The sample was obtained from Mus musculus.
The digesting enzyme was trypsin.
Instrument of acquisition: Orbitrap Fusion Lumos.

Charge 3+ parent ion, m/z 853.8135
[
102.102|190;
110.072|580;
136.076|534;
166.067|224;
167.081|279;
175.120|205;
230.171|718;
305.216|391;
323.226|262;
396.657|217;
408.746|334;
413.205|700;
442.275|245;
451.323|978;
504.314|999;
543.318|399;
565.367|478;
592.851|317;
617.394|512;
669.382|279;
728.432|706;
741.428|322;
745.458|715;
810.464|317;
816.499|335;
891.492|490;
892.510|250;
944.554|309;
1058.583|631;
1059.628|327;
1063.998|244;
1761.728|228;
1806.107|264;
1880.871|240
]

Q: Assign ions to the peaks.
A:
| m/z | ion |
|---|---|
| 451.323 | y1 |
| 565.367 | y2 |
| 728.432 | y3 |
| 891.492 | y4 |
| 504.314 | b2 |
| 617.394 | b3 |
| 745.458 | b4 |
| 816.499 | b5 |
| 944.554 | b6 |
| 413.205 | internal-PSID |
| 136.076 | Imm-Y |
| 305.216 | whole tag |

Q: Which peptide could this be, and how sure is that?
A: [TMTpro]-AQIQAQNPSIDVVYYNK[TMTpro]
Certainty: 99%

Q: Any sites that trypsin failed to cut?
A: Missed cleavages: none.

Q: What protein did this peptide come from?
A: Sideroflexin-3 (Sfxn3, Q91V61), residues 303 to 319.